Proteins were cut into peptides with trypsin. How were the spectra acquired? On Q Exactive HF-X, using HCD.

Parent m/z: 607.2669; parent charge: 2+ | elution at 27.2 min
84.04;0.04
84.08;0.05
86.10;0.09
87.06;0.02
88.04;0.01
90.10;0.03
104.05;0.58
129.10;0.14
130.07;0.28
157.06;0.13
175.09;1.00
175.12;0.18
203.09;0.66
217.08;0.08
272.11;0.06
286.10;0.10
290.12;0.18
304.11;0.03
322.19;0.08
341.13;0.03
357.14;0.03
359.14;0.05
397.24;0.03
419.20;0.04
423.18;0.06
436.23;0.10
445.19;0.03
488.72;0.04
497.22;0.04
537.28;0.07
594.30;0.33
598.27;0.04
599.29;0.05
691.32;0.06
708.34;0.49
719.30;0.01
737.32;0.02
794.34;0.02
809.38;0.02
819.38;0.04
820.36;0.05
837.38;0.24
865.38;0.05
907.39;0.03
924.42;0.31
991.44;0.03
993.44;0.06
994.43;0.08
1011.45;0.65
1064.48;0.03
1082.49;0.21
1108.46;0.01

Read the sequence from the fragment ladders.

The neutral mass calculated from the precursor m/z 607.2669 and charge 2+ is 1212.519 Da.

y ions: C-terminus first, starting mass water plus a proton (19.018):
y1 175.12: +156.10 = R
y2 322.19: +147.07 = F
y3 436.23: +114.04 = N
y4 537.28: +101.05 = T
y5 594.30: +57.02 = G
y6 708.34: +114.04 = N
y7 837.38: +129.04 = E
y8 924.42: +87.04 = S
y9 1011.45: +87.03 = S
y10 1082.49: +71.04 = A
From the last y ion to the intact peptide (MH+): 131.04 = M

In the b series, reading runs from the N-terminus and begins at a proton (1.007):
b2 203.09: +202.08 = tentatively A + M, or C + V, or T + T, order unknown
b3 290.12: +87.03 = S

Assigned peptide MASSENGTNFR, theoretical mass 1212.519 Da.

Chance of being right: 0.99
Fragment matches:
84.04 imm. E-H2O
87.06 imm. N
104.05 imm. M
175.09 a(2)
175.12 y(1)
203.09 b(2)
217.08 int. SE
272.11 b(3)-H2O
286.10 int. SSE-H2O
290.12 b(3)
304.11 int. SSE
322.19 y(2)
359.14 b(4)-H2O
419.20 y(7) 2+
436.23 y(3)
497.22 y(9)-H2O 2+
537.28 y(4)
594.30 y(5)
691.32 y(6)-NH3
708.34 y(6)
819.38 y(7)-H2O
820.36 y(7)-NH3
837.38 y(7)
907.39 y(8)-NH3
924.42 y(8)
993.44 y(9)-H2O
994.43 y(9)-NH3
1011.45 y(9)
1064.48 y(10)-H2O
1082.49 y(10)